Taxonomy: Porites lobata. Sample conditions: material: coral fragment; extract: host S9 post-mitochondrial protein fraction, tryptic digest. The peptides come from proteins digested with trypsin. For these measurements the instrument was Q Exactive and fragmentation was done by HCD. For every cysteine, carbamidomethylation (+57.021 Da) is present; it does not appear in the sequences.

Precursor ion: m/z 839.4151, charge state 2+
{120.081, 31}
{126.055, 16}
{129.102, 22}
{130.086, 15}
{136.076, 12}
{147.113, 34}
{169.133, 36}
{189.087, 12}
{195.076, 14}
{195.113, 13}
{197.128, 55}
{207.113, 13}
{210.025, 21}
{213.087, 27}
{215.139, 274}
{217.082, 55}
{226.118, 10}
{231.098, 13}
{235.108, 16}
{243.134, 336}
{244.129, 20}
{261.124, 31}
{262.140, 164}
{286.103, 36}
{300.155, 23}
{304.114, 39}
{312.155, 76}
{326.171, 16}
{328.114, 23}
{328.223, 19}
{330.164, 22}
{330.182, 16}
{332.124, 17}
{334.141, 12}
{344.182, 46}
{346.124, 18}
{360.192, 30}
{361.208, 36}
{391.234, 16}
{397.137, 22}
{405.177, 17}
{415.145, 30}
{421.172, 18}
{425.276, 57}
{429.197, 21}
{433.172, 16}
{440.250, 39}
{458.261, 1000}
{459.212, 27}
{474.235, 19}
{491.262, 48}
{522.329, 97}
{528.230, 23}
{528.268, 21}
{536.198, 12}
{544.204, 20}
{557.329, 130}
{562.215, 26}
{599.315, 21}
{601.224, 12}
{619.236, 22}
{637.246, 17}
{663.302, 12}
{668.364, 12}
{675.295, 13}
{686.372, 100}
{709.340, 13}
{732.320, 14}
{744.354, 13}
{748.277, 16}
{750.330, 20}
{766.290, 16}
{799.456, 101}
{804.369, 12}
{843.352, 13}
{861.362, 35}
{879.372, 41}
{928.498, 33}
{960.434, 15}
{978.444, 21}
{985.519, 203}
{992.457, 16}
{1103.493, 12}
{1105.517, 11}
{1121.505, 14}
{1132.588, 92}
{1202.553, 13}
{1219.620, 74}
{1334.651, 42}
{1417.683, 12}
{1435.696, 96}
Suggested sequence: IETDSFGEIEVPVDK, probability 99%
PTMs: none
Error: +0.7 ppm
Intensity explained: 82%
Protein match: fumarate hydratase (PLOB_00008782, A0ABN8QRP1)
Measured neutral mass: 1676.816 Da
Fragment matches: y1 147.113, y2 262.140, y3 361.208, y4 458.261, y5 557.329, y6 686.372, y7 799.456, y8 928.498, y9 985.519, y10 1132.588, y11 1219.620, y12 1334.651, y13 1435.696, b2 243.134, b3 344.182, b4 459.212, b7 750.330, b8 879.372, b9 992.457, b10 1121.505, y1-H2O 129.102, y1-NH3 130.086, y2-H2O 244.129, y4-H2O 440.250, y6-H2O 668.364, y13-H2O 1417.683, y13-H2O(2+) 709.340, b3-H2O 326.171, b5-H2O 528.230, b6-H2O 675.295, b7-H2O 732.320, b8-H2O 861.362, b10-H2O 1103.493, b11-H2O 1202.553, a2 215.139, internal VP-CO 169.133, internal TD-CO 189.087, internal VP 197.128, internal SF-CO 207.113, internal ET-H2O 213.087, internal TD 217.082, internal ET 231.098, internal SF 235.108, internal TDS-H2O 286.103, internal GEI 300.155, internal TDS 304.114, internal PVD 312.155, internal ETD-H2O 328.114, internal FGE 334.141, internal ETD 346.124, internal SFGE 421.172, internal GEIE 429.197, imm. F 120.081